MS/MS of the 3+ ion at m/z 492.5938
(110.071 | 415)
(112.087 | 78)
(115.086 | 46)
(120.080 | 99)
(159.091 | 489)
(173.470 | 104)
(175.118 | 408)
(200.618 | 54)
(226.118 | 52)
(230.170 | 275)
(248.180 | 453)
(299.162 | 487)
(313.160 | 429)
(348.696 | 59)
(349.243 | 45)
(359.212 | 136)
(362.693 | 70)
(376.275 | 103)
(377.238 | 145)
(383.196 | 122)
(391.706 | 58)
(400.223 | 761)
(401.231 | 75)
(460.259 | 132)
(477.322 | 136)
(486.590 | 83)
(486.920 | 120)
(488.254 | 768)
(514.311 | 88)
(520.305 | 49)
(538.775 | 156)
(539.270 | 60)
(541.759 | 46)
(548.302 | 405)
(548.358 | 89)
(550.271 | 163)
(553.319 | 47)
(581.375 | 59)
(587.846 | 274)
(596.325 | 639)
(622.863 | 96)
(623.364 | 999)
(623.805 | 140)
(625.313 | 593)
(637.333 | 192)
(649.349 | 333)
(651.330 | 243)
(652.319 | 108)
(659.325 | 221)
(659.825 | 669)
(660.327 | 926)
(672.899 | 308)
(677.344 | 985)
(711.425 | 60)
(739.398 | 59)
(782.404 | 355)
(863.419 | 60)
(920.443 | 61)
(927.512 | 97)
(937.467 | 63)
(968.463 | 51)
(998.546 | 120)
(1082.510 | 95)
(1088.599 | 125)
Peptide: [TMT6plex]-FNGEWGRPQR
Chance of being right: 0.99
Alternatives: none
Theoretical neutral mass: 1474.7632 Da
Share of listed intensity explained: 36%
Bond coverage: 7 of 9
Source protein: Glucoamylase (CTHT_0002240, G0RZA2)
Residues: 183-192
Taxon: Chaetomium thermophilum
Observed mass: 1474.760 Da
Residues the ladder does not order: N2-G3, P8-Q9
Peak annotations:
  175.118 y1
  200.618 y3 2+
  550.271 y9 2+
  377.238 b1
  548.302 b3
  677.344 b4
  863.419 b5
  920.443 b6
  538.775 b7 2+
  651.330 b9 2+
  596.325 y5-NH3
  782.404 y6-NH3
  391.706 y6-NH3 2+
  968.463 y8-NH3
  1082.510 y9-NH3
  541.759 y9-NH3 2+
  349.243 a1
  520.305 a3
  649.349 a4
  486.590 parent-H2O 3+
  486.920 parent-NH3 3+
  226.118 PQ internal
  112.087 immonium R-NH3
  120.080 immonium F
  159.091 immonium W
  230.170 cleaved tag

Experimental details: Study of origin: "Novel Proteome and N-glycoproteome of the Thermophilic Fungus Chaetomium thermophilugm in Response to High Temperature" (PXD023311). Organism of origin: Thermochaetoides thermophila. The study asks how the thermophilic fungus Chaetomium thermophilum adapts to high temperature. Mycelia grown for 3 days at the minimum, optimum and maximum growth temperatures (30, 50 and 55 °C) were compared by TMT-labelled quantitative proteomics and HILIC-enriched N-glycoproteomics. The sample: strain: CGMCC 3.17990; material: mycelium; medium: CCM medium; time: 3 days growth; temperature: 30, 50 and 55 °C mixed in one TMT set; fraction: 8. Digestion protease: trypsin. Fragmentation: HCD; instrument: Q Exactive Plus.